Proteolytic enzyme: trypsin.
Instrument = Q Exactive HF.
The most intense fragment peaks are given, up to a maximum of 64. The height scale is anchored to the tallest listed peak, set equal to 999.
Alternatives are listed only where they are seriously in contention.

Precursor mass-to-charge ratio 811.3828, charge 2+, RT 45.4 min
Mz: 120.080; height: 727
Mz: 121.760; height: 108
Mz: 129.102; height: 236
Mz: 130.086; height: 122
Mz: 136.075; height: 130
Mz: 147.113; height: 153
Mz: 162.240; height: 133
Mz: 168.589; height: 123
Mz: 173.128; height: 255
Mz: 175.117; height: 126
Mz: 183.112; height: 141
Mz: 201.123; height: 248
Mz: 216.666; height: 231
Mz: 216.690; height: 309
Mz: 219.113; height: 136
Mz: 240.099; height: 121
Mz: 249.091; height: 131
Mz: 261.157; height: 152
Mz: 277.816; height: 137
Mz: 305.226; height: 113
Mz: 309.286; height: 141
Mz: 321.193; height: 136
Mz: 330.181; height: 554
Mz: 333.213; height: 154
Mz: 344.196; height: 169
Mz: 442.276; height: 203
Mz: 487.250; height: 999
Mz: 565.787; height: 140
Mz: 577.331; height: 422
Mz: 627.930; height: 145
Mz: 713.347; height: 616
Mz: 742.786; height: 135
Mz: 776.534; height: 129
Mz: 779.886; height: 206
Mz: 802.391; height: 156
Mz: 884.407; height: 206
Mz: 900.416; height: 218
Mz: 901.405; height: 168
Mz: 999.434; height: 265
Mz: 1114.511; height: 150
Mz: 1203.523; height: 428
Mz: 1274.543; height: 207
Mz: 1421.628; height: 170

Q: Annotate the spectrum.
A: y1 +K at 147.113, y2 +N at 261.157, y4 +PE at 487.250, y6 +PE at 713.347, y8 +GN at 884.407, y9 +D at 999.434, y11 +GF at 1203.523, y13 +FA at 1421.628, b2 +VT at 201.123, y1-H2O at 129.102, y1-NH3 at 130.086, b2-H2O at 183.112, b3-H2O at 330.181, a2 at 173.128, internal FA at 219.113, imm F at 120.080

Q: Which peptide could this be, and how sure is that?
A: VTFAGFDGNPEPENK, probability 0.99

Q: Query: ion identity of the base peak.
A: The peak at m/z 487.250 comes from y4, that is, the last 4 residues (PENK), charge 1+.

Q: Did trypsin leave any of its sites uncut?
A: Zero.

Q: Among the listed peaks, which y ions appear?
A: y1, y2, y4, y6, y8, y9, y11 and y13.